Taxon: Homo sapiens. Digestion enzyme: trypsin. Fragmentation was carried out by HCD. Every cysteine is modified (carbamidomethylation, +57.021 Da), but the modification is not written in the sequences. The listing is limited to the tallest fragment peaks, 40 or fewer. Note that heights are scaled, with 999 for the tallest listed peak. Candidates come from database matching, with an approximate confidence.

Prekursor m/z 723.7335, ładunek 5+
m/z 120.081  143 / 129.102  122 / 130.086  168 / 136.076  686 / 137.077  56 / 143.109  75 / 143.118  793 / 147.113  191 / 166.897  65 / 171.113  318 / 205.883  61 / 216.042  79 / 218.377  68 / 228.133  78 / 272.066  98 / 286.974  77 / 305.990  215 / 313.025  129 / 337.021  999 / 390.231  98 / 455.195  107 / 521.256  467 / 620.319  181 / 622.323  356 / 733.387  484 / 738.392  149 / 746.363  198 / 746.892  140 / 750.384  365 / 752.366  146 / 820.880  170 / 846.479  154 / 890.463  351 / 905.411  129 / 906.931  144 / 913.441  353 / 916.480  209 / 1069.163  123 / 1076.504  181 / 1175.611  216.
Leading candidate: AVAAAHTFFVGNPEHMEMQQNLDYYQTMSGVK
How sure: fairly high
PTMs: none | Formula: C159H236N42O49S3 | Monoisotopic mass: 3613.6428 Da | Explained intensity: 48% | Protein: Prolyl 3-hydroxylase 1 (P3H1, Q32P28) | Position in protein: 162-193 | Species: Homo sapiens
What each peak is:
143.118,a2
136.076,immonium Y
750.384,y7
622.323,b7
913.441,y8
171.113,b2
916.480,b9
147.113,y1
1076.504,y9
130.086,y1-NH3
120.081,immonium F
905.411,b17^2+
129.102,y1-H2O
455.195,internal YYQ
390.231,y4
228.133,internal NL
137.077,immonium Y isotope